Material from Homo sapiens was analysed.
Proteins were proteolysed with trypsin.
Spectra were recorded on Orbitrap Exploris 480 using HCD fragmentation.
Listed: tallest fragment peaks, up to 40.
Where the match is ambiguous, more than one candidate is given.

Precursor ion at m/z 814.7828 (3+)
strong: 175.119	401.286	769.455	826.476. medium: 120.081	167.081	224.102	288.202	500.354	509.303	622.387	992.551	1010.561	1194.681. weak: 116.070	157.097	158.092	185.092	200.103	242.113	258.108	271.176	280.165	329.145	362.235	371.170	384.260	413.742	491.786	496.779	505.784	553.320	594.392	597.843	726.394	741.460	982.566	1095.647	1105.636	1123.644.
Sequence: (tmtpro)-GFLFGPSLAQELGLGC(triox)VLIR (0.80); anything else (0.20)
Measured neutral mass: 2441.327 Da
Annotated peaks:
| m/z | ion |
|---|---|
| 175.119 | y(1) |
| 288.202 | y(2) |
| 401.286 | y(3) |
| 500.354 | y(4) |
| 362.235 | b(1) |
| 509.303 | b(2) |
| 622.387 | b(3) |
| 769.455 | b(4) |
| 826.476 | b(5) |
| 1010.561 | b(7) |
| 1123.644 | b(8) |
| 1194.681 | b(9) |
| 158.092 | y(1)-NH3 |
| 271.176 | y(2)-NH3 |
| 384.260 | y(3)-NH3 |
| 992.551 | b(7)-H2O |
| 1105.636 | b(8)-H2O |
| 594.392 | a(3) |
| 741.460 | a(4) |
| 982.566 | a(7) |
| 1095.647 | a(8) |
| 157.097 | int PS-CO |
| 167.081 | int PS-H2O |
| 185.092 | int PS |
| 200.103 | int AQ |
| 224.102 | int GPS-H2O |
| 242.113 | int GPS |
| 258.108 | int QE |
| 329.145 | int AQE |
| 120.081 | immonium F |